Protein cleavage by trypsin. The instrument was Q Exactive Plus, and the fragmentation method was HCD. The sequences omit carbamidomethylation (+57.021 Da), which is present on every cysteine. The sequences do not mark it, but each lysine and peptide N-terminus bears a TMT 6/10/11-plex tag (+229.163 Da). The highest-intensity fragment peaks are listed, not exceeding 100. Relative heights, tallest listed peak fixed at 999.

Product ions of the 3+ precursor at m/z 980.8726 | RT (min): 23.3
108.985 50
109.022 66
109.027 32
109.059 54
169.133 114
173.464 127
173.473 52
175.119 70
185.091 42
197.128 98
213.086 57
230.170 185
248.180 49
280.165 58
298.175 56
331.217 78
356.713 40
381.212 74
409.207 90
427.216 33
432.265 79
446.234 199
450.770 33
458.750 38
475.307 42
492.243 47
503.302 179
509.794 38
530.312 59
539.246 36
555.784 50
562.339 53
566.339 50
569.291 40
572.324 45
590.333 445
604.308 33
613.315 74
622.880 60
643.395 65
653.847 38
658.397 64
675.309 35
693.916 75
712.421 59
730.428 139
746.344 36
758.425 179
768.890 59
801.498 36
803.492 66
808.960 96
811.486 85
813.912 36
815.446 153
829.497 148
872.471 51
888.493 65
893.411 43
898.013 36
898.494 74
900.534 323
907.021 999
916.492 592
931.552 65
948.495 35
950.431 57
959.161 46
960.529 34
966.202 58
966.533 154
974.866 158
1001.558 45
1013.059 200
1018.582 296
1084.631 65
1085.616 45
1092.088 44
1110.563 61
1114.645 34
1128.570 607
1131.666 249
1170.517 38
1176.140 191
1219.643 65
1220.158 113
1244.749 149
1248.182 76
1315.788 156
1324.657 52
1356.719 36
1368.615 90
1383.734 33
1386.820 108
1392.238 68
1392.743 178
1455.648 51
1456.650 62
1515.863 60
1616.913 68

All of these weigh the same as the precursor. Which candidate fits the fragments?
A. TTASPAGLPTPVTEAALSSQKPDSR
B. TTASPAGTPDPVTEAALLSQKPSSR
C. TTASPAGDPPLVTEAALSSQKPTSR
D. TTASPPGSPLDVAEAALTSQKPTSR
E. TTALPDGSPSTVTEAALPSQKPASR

B, that is, TTASPAGTPDPVTEAALLSQKPSSR. Per candidate, the matched b and y ions number 11 for A, 31 for B, 11 for C, 8 for D and 7 for E.

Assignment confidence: confident
Marked peaks:
- internal-PV-28, 169.133
- y1, 175.119
- internal-SP, 185.091
- internal-PV, 197.128
- internal-PD, 213.086
- intact tag, 230.170
- internal-PVT-18, 280.165
- internal-PVT, 298.175
- b1, 331.217
- internal-PDPV, 409.207
- internal-PVTE, 427.216
- b2, 432.265
- y4, 446.234
- a3, 475.307
- b3, 503.302
- y7^2+, 509.794
- internal-PAGTPD, 539.246
- a4, 562.339
- y8^2+, 566.339
- internal-PVTEAA, 569.291
- b4-18, 572.324
- b4, 590.333
- y9^2+, 622.880
- y10^2+, 658.397
- y11^2+, 693.916
- a6, 730.428
- b6, 758.425
- y5, 803.492
- y13^2+, 808.960
- b7, 815.446
- a8, 888.493
- y15-18^2+, 898.013
- y15^2+, 907.021
- b8, 916.492
- y6, 931.552
- prec-18^3+, 974.866
- y7-17, 1001.558
- y17^2+, 1013.059
- y7, 1018.582
- y19^2+, 1092.088
- b10-18, 1110.563
- y8-17, 1114.645
- b10, 1128.570
- y8, 1131.666
- y21^2+, 1176.140
- y9, 1244.749
- b21^2+, 1248.182
- y10, 1315.788
- b24^2+, 1383.734
- y11, 1386.820
- y12, 1515.863
- y13, 1616.913